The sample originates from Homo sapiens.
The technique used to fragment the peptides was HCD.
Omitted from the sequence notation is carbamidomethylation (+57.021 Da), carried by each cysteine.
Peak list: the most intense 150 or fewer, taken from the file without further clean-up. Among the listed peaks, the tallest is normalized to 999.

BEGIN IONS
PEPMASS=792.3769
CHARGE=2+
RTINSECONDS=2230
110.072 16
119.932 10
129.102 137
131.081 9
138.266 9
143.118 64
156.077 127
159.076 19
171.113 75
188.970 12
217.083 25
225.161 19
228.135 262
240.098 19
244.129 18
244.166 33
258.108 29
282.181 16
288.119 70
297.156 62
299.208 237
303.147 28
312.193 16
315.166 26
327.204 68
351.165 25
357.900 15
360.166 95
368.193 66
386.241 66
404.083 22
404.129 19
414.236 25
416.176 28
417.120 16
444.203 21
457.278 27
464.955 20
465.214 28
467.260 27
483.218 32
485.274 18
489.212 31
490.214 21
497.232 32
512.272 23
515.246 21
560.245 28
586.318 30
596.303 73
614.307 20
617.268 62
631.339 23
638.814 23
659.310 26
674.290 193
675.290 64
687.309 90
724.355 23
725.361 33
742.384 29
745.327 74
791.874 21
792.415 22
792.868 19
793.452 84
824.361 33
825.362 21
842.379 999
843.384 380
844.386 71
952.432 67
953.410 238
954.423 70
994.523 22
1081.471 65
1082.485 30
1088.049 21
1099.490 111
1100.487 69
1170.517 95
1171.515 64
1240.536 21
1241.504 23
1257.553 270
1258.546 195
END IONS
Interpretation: GLGVSAEQPAGGAEGFH [secure]
Calculated mass: 1582.7376 Da | Precursor mass error: +1.0 ppm | Matched intensity: 81% | Bonds covered: 15 of 16 | Taxon: Homo sapiens | Observed mass: 1582.739 Da | Residues the ladder does not order: G1-L2
Assigned peaks: 156.08 y1, 303.15 y2, 360.17 y3, 489.21 y4, 560.25 y5, 617.27 y6, 674.29 y7, 745.33 y8, 842.38 y9, 1099.49 y11, 1170.52 y12, 1257.55 y13, 171.11 b2, 228.14 b3, 327.20 b4, 414.24 b5, 485.27 b6, 614.31 b7, 742.38 b8, 824.36 y9-H2O, 952.43 y10-H2O, 953.41 y10-NH3, 1081.47 y11-H2O, 1240.54 y13-NH3, 467.26 b6-H2O, 596.30 b7-H2O, 724.36 b8-H2O, 143.12 a2, 299.21 a4, 386.24 a5, 457.28 a6, 586.32 a7, 131.08 int SA-CO, 159.08 int SA, 240.10 int EQ-H2O, 244.13 int GVS, 258.11 int EQ, 288.12 int SAE, 297.16 int QPA, 315.17 int GVSA, 416.18 int SAEQ, 483.22 int PAGGAE, 110.07 imm(H), 490.21 y4 isotope, 675.29 y7 isotope, 825.36 y9-H2O isotope, 843.38 y9 isotope, 844.39 y9 2nd isotope, 1100.49 y11 isotope, 1171.52 y12 isotope, 1258.55 y13 isotope